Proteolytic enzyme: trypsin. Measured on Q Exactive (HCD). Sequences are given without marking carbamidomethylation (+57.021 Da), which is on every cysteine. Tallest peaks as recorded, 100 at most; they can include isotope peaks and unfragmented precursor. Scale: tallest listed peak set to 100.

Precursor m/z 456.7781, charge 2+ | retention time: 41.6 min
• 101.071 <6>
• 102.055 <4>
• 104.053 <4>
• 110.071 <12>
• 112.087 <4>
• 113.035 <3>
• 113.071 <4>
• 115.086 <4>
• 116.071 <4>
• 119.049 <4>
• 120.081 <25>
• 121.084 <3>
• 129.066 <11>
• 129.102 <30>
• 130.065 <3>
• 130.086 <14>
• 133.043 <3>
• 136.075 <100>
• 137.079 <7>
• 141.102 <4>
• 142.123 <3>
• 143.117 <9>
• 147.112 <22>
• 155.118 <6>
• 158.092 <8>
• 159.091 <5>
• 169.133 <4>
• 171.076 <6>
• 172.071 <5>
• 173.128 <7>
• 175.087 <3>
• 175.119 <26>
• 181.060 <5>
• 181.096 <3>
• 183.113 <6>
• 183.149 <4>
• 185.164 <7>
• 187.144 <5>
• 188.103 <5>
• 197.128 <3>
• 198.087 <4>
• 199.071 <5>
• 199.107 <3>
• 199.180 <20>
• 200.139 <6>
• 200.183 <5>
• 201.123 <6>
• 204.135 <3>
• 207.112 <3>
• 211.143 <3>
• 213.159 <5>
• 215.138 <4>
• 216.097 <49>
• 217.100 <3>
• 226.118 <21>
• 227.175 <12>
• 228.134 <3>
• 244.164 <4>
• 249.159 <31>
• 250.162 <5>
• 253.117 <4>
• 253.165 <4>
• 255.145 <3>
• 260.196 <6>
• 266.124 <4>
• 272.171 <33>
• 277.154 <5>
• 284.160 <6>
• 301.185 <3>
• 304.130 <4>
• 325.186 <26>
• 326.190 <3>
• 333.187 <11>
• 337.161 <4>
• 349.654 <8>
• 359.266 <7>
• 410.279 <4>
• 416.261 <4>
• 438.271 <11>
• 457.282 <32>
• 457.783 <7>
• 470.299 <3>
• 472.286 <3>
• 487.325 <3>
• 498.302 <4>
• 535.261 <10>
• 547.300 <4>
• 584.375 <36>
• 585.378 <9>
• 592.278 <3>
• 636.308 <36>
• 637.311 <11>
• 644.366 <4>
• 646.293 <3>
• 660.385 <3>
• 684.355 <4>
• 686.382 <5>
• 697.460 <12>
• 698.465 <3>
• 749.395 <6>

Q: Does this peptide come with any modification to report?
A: No, there is none to report.

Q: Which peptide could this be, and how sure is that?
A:
1. TNLPQVIK | 99%

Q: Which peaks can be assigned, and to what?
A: 216.10 b2 | 584.38 y5 | 129.10 y1-H2O | 147.11 y1 | 130.09 y1-NH3 | 697.46 y6 | 585.38 y5 isotope | 359.27 y3 | 260.20 y2 | 101.07 imm Q | 199.07 b2-NH3 | 188.10 a2 | 198.09 b2-H2O | 244.16 y4++ | 487.33 y4 | 301.19 a3 | 470.30 y4-NH3 | 217.10 b2 isotope | 698.47 y6 isotope

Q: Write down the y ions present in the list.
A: y1, y2, y3, y4, y5 and y6.

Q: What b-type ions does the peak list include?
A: b2.

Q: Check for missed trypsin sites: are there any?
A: Count: 0.

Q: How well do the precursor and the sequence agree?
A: The calculated m/z is 456.7793, so the error is -2.6 ppm.